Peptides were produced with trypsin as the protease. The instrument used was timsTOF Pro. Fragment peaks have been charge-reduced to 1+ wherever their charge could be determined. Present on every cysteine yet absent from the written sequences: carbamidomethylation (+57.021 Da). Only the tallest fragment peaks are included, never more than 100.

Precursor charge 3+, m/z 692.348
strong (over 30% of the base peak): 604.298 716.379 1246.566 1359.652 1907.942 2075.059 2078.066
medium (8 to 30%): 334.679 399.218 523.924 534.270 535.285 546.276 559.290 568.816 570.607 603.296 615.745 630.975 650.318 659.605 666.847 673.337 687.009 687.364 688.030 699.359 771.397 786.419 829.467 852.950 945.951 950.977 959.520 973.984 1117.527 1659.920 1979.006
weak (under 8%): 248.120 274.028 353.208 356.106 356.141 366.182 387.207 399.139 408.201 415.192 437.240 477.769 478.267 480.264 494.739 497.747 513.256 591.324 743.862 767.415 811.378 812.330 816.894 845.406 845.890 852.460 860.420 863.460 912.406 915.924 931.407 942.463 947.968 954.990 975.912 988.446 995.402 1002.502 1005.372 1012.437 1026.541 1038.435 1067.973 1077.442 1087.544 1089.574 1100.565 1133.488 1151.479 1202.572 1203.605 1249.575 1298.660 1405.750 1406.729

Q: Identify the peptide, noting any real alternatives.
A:
  ALDHHVISDEEIIQNWR 0.99

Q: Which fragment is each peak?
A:
ion	m/z
b9(2+)	494.739
y4	603.296
y15(3+)	630.975
b6	673.337
y5-17	699.359
y5	716.379
b7	786.419
y6	829.467
y15(2+)	945.951
y16(2+)	1002.502
y8	1087.544
b10	1117.527
y9	1202.572
b11	1246.566
b12	1359.652